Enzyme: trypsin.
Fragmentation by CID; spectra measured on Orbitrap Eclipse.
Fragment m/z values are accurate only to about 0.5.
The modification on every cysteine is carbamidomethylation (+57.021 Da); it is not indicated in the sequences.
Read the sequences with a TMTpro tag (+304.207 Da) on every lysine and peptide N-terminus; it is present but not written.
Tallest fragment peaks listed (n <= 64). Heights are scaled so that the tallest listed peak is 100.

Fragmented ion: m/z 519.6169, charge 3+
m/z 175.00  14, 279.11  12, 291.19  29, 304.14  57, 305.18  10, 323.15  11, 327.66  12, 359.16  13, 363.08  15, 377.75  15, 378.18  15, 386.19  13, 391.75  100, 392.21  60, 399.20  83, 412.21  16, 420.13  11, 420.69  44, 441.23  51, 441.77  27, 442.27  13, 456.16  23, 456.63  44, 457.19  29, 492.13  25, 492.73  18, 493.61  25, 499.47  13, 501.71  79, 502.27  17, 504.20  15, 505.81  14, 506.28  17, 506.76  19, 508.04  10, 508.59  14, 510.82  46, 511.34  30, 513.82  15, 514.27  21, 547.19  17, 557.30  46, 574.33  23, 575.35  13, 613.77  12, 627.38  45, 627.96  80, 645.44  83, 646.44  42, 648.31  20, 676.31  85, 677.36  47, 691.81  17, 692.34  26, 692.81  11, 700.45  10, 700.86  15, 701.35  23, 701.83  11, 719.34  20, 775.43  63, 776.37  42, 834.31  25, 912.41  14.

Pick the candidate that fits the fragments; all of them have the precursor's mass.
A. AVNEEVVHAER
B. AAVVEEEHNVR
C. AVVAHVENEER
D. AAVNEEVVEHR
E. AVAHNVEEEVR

It's C: AVVAHVENEER. The b and y ion matches total 5 for A, 8 for B, 15 for C, 4 for D and 4 for E.

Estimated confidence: 99%
Assignments:
y1: 175.00
y2: 304.14
y4: 547.19
y5: 676.31
y6: 775.43
y7: 912.41
y7 2+: 456.63
y8 2+: 492.13
b3: 574.33
b4: 645.44
b5 2+: 391.75
b6 2+: 441.23
b7 2+: 505.81
b9 2+: 627.38
b10 2+: 691.81
parent-H2O 3+: 513.82
b4 isotope: 646.44
y5 isotope: 677.36